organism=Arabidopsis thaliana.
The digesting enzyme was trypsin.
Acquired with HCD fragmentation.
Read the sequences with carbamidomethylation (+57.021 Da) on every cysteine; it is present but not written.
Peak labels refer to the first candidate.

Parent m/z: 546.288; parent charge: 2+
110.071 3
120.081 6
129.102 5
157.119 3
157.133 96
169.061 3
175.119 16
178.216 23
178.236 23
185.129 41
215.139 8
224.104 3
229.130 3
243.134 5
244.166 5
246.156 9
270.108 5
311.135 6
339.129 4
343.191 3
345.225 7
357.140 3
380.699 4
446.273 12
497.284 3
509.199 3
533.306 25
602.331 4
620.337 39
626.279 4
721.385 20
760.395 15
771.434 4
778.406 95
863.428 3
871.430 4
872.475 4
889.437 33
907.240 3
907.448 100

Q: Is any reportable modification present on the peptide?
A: No modification to report.

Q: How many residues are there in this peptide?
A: Length: 11 residues.

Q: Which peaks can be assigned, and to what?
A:
mz,ion
175.119,y1
246.156,y2
345.225,y3
446.273,y4
533.306,y5
620.337,y6
721.385,y7
778.406,y8
907.448,y9
185.129,b2
229.130,y2-NH3
602.331,y6-H2O
760.395,y8-H2O
380.699,y8-H2O^2
889.437,y9-H2O
157.133,a2
215.139,internal LE-CO
243.134,internal LE

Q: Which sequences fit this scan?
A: ALEGTSSTVAR, probability 0.99

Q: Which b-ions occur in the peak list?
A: b2.

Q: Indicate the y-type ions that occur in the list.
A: y1, y2, y3, y4, y5, y6, y7, y8 and y9.